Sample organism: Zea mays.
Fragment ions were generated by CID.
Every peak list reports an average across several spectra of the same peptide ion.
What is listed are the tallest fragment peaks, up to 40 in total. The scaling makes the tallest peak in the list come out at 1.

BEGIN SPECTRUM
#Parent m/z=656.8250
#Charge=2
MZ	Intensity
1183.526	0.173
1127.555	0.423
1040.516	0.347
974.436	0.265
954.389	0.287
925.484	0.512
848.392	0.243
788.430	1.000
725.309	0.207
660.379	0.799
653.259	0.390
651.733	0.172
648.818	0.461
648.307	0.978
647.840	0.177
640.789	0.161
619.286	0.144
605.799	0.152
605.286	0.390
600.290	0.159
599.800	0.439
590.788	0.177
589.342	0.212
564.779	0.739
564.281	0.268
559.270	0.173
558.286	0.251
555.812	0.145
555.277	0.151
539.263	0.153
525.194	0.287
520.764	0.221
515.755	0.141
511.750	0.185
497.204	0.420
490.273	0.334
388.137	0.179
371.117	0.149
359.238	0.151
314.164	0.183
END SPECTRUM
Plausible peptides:
#1 NASDHQAVMALR - 99%
Theoretical neutral mass: 1311.6354 Da | Share of listed intensity explained: 67% | Order not shown by the fragments: A10-R12
Fragment ions: 359.238 -> y3, 490.273 -> y4, 589.342 -> y5, 660.379 -> y6, 788.430 -> y7, 925.484 -> y8, 1040.516 -> y9, 520.764 -> y9++, 1127.555 -> y10, 564.281 -> y10++, 599.800 -> y11++, 388.137 -> b4, 525.194 -> b5, 653.259 -> b6, 954.389 -> b9, 511.750 -> y9-H2O++, 555.277 -> y10-H2O++, 590.788 -> y11-H2O++, 371.117 -> b4-NH3, 497.204 -> a5, 648.307 -> precursor-NH3++, 648.818 -> precursor-NH3++ isotope